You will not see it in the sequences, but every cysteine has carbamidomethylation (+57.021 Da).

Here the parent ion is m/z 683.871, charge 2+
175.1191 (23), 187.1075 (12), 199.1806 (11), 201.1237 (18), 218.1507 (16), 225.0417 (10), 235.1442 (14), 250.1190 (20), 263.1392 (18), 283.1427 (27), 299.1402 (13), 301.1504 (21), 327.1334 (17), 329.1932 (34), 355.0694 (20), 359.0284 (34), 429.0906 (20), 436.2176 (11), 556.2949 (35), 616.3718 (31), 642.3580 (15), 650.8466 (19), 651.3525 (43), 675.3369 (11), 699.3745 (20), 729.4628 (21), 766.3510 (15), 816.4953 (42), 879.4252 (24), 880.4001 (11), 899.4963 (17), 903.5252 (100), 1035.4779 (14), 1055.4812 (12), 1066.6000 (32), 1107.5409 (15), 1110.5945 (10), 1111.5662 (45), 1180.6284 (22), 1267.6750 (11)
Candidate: VSNYSSLTLINR - 99%
PTMs: none
Elemental formula: C59H99N17O20
Calculated monoisotopic mass: 1365.7252 Da
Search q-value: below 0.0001
From protein: Organic solvent tolerance protein (ostA, O67097)
Residues: 391-402
Interpreted peaks:
175.1191 → y1
187.1075 → b2
283.1427 → b3-18
301.1504 → b3
616.3718 → y5
729.4628 → y6
816.4953 → y7
903.5252 → y8
1066.6000 → y9
1180.6284 → y10
1267.6750 → y11

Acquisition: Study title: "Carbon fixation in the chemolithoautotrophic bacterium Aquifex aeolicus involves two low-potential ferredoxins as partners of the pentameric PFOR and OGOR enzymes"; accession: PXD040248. Sample species: Aquifex aeolicus. Sample details: strain: VF5; material: cells; medium: SME mineral medium with thiosulfate under H2/CO2; time: late exponential phase; extract: total protein extract (5% SDS), S-Trap digestion. Proteins were proteolysed with trypsin. Acquired on Q Exactive with HCD.